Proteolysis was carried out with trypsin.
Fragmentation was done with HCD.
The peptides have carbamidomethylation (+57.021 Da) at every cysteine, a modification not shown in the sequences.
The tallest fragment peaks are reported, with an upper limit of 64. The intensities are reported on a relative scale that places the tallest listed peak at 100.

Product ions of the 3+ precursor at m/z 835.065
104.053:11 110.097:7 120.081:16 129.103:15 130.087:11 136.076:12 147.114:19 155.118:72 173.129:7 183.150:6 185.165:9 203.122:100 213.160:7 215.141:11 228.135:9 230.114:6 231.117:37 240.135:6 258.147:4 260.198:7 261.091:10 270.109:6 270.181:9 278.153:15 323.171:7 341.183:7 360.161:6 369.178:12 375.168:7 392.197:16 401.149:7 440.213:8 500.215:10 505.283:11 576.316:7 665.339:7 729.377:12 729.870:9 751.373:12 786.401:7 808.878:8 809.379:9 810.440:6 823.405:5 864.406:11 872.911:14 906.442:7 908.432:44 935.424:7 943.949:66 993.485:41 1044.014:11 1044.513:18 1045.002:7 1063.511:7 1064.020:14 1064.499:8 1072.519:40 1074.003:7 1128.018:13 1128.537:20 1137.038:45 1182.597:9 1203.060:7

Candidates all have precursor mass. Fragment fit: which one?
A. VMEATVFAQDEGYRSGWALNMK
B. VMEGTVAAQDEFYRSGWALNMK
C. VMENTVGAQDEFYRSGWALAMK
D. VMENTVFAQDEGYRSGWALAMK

B, which is VMEGTVAAQDEFYRSGWALNMK. Matched fragment ions of the b and y series: 10 for A, 17 for B, 9 for C and 7 for D.

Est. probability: 0.99
Explained peaks: 104.053 is immonium M | 120.081 is immonium F | 129.103 is y1-18 | 130.087 is y1-17 | 136.076 is immonium Y | 147.114 is y1 | 203.122 is a2 | 228.135 is int LN | 231.117 is b2 | 240.135 is int GTV-18 | 258.147 is int GTV | 261.091 is int ME | 278.153 is y2 | 360.161 is b3 | 375.168 is y3-17 | 392.197 is y3 | 500.215 is b5-18 | 505.283 is y4 | 576.316 is y5 | 751.373 is y12(2+) | 808.878 is y13(2+) | 809.379 is y13(2+) iso1 | 864.406 is y14-17(2+) | 872.911 is y14(2+) | 906.442 is y8 | 908.432 is y15(2+) | 935.424 is y16-17(2+) | 943.949 is y16(2+) | 993.485 is y17(2+) | 1044.014 is y18(2+) | 1044.513 is y18(2+) iso1 | 1063.511 is y19-18(2+) | 1064.020 is y19-18(2+) iso1 | 1072.519 is y19(2+) | 1128.537 is y20-17(2+) | 1137.038 is y20(2+)